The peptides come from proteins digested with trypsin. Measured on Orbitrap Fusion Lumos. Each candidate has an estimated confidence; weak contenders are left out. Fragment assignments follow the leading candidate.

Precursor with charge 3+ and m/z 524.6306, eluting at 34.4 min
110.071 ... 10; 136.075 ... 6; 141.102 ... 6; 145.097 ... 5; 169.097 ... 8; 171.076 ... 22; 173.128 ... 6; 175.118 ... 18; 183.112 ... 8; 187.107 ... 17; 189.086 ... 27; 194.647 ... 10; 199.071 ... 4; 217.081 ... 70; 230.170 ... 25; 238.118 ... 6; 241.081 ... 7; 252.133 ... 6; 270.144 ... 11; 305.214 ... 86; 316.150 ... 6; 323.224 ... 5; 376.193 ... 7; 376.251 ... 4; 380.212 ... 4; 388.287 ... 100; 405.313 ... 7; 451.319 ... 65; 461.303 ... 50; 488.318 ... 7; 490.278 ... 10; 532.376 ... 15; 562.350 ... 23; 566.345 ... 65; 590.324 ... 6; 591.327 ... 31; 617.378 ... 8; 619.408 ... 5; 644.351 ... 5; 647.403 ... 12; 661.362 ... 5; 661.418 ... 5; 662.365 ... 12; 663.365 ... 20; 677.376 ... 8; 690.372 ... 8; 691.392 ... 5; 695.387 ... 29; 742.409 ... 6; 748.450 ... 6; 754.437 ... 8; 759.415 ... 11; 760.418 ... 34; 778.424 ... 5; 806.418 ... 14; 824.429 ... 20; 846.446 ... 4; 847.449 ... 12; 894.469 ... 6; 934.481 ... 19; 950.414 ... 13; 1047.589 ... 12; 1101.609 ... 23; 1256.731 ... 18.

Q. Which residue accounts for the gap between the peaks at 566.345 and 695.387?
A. Between the peaks lies a gap of 129.042, matching glutamate (E), for which the residue mass is 129.043.

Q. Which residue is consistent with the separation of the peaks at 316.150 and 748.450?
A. The residue matching the gap of 432.300 is lysine (K) with a TMTpro tag, residue mass 432.302.

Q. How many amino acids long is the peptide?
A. It has 8 residues.

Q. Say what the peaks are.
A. 451.319: y1 +K[TMTpro] | 566.345: y2 +D | 695.387: y3 +E | 824.429: y4 +E | 1256.731: y5 +K[TMTpro] | 217.081: b2 +TD | 316.150: b3 +V | 748.450: b4 +K[TMTpro] | 677.376: y3-H2O | 806.418: y4-H2O | 199.071: b2-H2O | 189.086: a2 | 647.403: internal DVK[TMTpro] | 661.418: internal VK[TMTpro]E | 691.392: internal K[TMTpro]EE | 305.214: intact tag

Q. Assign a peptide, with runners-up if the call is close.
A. TDVK[TMTpro]EEDK[TMTpro] - confident